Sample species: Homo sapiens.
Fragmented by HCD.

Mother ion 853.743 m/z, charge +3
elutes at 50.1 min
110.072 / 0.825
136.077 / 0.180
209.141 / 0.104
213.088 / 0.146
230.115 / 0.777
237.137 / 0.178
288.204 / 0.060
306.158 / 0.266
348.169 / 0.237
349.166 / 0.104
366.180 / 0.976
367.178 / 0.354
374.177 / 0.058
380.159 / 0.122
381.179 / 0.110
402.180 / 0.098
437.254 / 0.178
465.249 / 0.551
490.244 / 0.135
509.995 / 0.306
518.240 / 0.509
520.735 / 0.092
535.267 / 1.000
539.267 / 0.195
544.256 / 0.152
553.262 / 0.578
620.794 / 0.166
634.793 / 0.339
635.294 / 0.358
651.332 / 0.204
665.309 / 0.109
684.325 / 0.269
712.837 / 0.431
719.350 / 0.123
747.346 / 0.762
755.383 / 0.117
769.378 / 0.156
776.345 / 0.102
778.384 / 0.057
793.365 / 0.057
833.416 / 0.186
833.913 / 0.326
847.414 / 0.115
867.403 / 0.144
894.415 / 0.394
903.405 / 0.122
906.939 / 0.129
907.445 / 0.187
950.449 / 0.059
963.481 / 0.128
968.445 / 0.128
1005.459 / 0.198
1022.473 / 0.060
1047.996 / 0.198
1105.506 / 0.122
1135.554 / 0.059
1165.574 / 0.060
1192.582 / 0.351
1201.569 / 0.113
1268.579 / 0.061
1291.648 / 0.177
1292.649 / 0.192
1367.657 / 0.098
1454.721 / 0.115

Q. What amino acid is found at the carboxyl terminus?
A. Asparagine, N.

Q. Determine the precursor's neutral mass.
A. 2558.207 Da, the result of (m/z minus 1.00728) times 3.

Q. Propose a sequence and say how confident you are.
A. LDHVWTDTHYVGLQFPDPAHPN
Confidence: 99%

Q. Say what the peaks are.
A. H immonium = 110.072; Y immonium = 136.077; HV-CO internal = 209.141; y2-NH3 = 213.088; y2 = 230.115; HV internal = 237.137; PAH internal = 306.158; b3-H2O = 348.169; y3-H2O = 349.166; b3 = 366.180; y3 = 367.178; y7++ = 374.177; PDPA internal = 381.179; THY internal = 402.180; a4 = 437.254; b4 = 465.249; y5-NH3 = 518.240; y5 = 535.267; b9-H2O++ = 544.256; b9++ = 553.262; b10++ = 634.793; b10++ M+1 = 635.294; b5 = 651.332; b11++ = 684.325; b12++ = 712.837; y13-NH3++ = 719.350; y7 = 747.346; b13++ = 769.378; b14++ = 833.416; b14++ M+1 = 833.913; b7 = 867.403; y8 = 894.415; b15++ = 906.939; b15++ M+1 = 907.445; b8-H2O = 950.449; b8 = 968.445; y9-NH3 = 1005.459; y9 = 1022.473; y18++ = 1047.996; b9 = 1105.506; y10 = 1135.554; b20++ = 1165.574; y11 = 1192.582; b10 = 1268.579; y12 = 1291.648; y12 M+1 = 1292.649; b11 = 1367.657; y13 = 1454.721

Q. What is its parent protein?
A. Transferrin receptor protein 2 (TFR2, Q9UP52), residues 188 to 209.

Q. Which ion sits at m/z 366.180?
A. The ion b3 gives the peak at m/z 366.180; it corresponds to the first 3 residues (LDH), charge 1+.

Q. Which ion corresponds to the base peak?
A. Ion: y5. m/z: 535.267. Corresponds to the last 5 residues (PAHPN), charge 1+.